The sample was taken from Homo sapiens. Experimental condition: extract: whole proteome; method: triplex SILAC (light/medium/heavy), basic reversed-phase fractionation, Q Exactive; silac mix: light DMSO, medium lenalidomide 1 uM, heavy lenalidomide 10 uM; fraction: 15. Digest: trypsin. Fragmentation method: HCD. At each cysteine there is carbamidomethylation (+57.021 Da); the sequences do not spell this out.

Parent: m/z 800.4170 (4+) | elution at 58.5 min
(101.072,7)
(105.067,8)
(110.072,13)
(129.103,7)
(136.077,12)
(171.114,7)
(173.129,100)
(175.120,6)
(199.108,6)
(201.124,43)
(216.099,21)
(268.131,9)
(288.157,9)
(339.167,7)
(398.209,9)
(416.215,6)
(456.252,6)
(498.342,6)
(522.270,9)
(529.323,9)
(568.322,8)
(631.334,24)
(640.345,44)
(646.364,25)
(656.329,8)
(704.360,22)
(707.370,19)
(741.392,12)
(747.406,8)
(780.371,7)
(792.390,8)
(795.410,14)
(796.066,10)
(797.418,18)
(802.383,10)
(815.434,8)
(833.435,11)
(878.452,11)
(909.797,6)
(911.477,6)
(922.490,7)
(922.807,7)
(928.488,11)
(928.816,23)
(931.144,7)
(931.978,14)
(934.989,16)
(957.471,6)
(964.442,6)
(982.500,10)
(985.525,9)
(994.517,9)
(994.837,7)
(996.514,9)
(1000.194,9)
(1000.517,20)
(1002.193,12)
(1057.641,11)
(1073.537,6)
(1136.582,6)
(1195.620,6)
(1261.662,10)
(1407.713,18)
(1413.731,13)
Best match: SLSQGTQLPSHVTPTTGVPTMSLHTPPSPSR
Est. probability: 90%
Mods: none
Precursor error: +7.8 ppm
Matched intensity: 54%
Bond coverage: 12 of 30
Source protein: CCR4-NOT transcription complex subunit 2 (CNOT2, Q9NZN8)
Protein positions: 99-129
Neutral mass: 3197.639 Da
Stretches of unproven order: S1-L2, G5-L8, P9-H11, P14-V18, P19-L23, P26-S30
Ions assigned: {"y1": 175.120, "y6": 640.345, "y7": 741.392, "y8": 878.452, "y13": 1407.713, "y13++": 704.360, "y18++": 931.978, "y19++": 982.500, "y23+++": 795.410, "y27+++": 928.488, "b2": 201.124, "b3": 288.157, "b4": 416.215, "b8": 815.434, "b11": 1136.582, "b4-H2O": 398.209, "b8-H2O": 797.418, "a2": 173.129, "TP-CO internal": 171.114, "TP internal": 199.108, "SQ internal": 216.099, "PSHVT internal": 522.270, "imm(Q)": 101.072, "imm(H)": 110.072, "y27+++ 13C": 928.816}